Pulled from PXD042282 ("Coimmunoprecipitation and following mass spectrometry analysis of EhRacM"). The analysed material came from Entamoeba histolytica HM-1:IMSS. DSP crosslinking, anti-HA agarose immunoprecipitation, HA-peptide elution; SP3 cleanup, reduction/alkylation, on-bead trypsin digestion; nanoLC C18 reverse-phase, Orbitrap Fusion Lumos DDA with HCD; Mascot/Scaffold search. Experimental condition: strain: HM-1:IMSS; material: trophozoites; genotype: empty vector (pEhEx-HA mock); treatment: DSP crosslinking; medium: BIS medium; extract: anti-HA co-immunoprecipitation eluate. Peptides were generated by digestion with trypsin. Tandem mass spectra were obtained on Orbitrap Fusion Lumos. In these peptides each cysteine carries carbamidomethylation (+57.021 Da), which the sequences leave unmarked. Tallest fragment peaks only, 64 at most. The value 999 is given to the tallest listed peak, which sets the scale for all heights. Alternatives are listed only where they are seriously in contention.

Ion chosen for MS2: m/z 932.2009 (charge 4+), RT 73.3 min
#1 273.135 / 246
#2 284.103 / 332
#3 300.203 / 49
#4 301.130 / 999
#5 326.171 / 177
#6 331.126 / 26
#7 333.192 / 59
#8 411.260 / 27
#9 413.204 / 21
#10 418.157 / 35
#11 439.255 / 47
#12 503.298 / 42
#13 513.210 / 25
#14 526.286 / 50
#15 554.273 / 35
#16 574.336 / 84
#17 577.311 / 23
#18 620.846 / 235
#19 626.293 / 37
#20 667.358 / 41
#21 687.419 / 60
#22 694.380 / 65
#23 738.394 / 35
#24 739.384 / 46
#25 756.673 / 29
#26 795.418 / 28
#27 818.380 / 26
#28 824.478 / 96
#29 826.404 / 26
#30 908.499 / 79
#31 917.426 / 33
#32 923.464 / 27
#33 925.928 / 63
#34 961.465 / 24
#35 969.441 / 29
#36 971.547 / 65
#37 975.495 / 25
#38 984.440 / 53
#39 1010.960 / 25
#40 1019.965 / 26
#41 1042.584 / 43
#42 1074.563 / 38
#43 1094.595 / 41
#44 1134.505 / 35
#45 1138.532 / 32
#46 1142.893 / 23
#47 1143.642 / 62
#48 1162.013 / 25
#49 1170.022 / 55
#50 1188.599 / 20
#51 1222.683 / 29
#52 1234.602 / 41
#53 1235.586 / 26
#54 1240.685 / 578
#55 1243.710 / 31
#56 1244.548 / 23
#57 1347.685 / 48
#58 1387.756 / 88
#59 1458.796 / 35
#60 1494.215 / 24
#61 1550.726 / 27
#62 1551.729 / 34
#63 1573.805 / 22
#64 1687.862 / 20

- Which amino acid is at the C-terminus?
  Lysine, symbol K.

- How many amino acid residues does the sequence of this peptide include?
  Peptide length = 33 residues.

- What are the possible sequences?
  YHPDIISPNTHVNM[Oxidation]SQSTNDAFPTAFHIAGLWK (almost certain, 99%)

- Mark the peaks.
    273.135 a2
  301.130 b2
  326.171 int(PDI)
  331.126 int(TND)
  333.192 y2
  411.260 int(IISP)
  418.157 int(STND)
  439.255 int(PDII)
  503.298 y4
  513.210 b4
  526.286 int(PDIIS)
  554.273 int(PTAFH)
  574.336 y5
  620.846 y11(2+)
  626.293 b5
  667.358 int(PTAFHI)
  687.419 y6
  694.380 y12(2+)
  739.384 b6
  756.673 b20(3+)
  818.380 b14(2+)
  824.478 y7
  826.404 b7
  923.464 b8
  925.928 b16(2+)
  969.441 b17(2+)
  971.547 y8
  1010.960 b18-18(2+)
  1019.965 b18(2+)
  1042.584 y9
  1134.505 b20(2+)
  1143.642 y10
  1170.022 b21(2+)
  1222.683 y11-18
  1240.685 y11
  1387.756 y12
  1458.796 y13
  1494.215 y27(2+)
  1573.805 y14
  1687.862 y15